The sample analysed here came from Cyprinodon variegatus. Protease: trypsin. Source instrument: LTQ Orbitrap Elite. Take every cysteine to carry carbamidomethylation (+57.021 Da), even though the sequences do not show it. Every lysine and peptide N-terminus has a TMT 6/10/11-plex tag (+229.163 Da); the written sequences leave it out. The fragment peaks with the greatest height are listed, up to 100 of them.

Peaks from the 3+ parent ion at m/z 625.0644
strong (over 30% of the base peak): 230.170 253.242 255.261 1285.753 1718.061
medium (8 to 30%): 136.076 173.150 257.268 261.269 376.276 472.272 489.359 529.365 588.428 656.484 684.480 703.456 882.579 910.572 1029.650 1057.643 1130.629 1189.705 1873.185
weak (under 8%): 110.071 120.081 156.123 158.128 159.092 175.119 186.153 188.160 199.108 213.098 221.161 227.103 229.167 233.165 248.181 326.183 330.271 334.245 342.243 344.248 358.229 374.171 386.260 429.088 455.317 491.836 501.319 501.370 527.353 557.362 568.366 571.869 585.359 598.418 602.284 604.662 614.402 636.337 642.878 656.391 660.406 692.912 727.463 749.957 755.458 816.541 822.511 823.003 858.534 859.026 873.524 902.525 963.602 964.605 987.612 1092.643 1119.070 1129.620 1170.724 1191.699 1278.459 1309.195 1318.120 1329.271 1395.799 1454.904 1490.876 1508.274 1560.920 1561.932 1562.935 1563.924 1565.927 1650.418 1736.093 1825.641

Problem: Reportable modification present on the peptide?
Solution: None to report.

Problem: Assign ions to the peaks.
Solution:
y1: 376.276
y2: 489.359
y3: 588.428
y4: 703.456
y5: 816.541
y6: 963.602
y7: 1092.643
y8: 1189.705
b2: 684.480
b4: 910.572
b5: 1057.643
b6: 1170.724
b7: 1285.753
b8^2: 692.912
a2: 656.484
a4: 882.579
a5: 1029.650
p: 1873.185
PEF internal: 374.171
PEFLD internal: 602.284
imm. F: 120.081
whole tag: 230.170

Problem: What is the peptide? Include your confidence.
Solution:
1. PKPEFLDVLK: 0.99

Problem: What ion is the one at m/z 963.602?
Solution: The ion y6 gives the peak at m/z 963.602; it corresponds to the last 6 residues (FLDVLK), charge 1+.

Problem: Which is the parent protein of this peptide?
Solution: Thyroxine-binding globulin (A0A3Q2DP64), residues 100 to 109 (other genes whose proteins hold it: 2).

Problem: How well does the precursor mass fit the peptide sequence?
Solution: Calculated m/z: 625.0637; error: +1.1 ppm.

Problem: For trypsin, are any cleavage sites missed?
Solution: No site was missed.